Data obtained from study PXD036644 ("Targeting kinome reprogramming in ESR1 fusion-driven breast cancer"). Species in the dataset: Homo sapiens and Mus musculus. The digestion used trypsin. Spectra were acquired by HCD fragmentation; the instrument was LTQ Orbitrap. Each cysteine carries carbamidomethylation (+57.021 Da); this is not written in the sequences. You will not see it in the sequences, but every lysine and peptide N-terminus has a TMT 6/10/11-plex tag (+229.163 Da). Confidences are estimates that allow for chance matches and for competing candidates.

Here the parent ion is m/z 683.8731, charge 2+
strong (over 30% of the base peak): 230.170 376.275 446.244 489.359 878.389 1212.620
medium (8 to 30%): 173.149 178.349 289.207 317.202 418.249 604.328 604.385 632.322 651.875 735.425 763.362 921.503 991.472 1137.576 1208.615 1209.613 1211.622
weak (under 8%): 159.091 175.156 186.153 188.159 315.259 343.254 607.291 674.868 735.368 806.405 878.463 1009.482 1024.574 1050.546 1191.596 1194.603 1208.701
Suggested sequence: SEWMDLK
Estimated confidence: 99%
Alternatives: none close
PTMs: only the fixed ones | Formula: C56[13C]8H101N11[15N]2O17S | Bonds covered: 6 of 6 | Precursor neutral mass: 1365.732 Da
Assignments:
imm. W 159.091
whole tag 230.170
a1 289.207
b1 317.202
y1 376.275
a2 418.249
b2 446.244
y2 489.359
a3 604.328
y3 604.385
b3 632.322
p-H2O 2+ 674.868
a4 735.368
y4 735.425
b4 763.362
b5 878.389
y5 921.503
b6 991.472
y6 1050.546